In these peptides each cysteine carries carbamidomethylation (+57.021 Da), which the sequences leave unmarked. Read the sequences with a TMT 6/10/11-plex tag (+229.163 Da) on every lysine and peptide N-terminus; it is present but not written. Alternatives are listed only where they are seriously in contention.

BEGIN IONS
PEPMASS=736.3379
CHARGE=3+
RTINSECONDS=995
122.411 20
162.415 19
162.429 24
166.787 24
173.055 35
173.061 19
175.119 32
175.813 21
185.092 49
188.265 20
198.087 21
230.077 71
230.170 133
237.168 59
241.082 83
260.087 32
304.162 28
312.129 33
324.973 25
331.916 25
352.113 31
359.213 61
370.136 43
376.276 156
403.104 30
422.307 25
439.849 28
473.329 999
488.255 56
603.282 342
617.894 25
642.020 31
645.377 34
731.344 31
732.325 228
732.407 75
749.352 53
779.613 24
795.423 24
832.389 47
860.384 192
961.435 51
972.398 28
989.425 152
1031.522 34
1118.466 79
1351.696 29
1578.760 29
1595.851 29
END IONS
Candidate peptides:
* EEDEQEEGGDGASGDPK (prob. 0.99)
Modifications: only the fixed ones; Formula: C83[13C]8H141N21[15N]2O40; Explained intensity: 76%; Backbone bonds with an ion: 11 of 16; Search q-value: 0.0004; Observed mass: 2205.992 Da; Residues whose order the peaks leave open: G8-A12, G14-D15
Peak identities: {"376.276": "y1 +K", "473.329": "y2 +P", "237.168": "y2²⁺", "645.377": "y4 +GD", "732.407": "y5 +S", "359.213": "b1 +E", "488.255": "b2 +E", "603.282": "b3 +D", "732.325": "b4 +E", "860.384": "b5 +Q", "989.425": "b6 +E", "1118.466": "b7 +E", "972.398": "b6-NH3", "832.389": "a5", "961.435": "a6", "173.055": "int(GD)", "230.077": "int(GGD)", "260.087": "int(SGD)", "230.170": "cleaved tag"}

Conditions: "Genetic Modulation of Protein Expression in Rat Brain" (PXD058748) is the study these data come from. Material from Rattus norvegicus was analysed. Sample conditions: material: whole brain. Protein digestion was performed with trypsin. Measured on Orbitrap Fusion (HCD).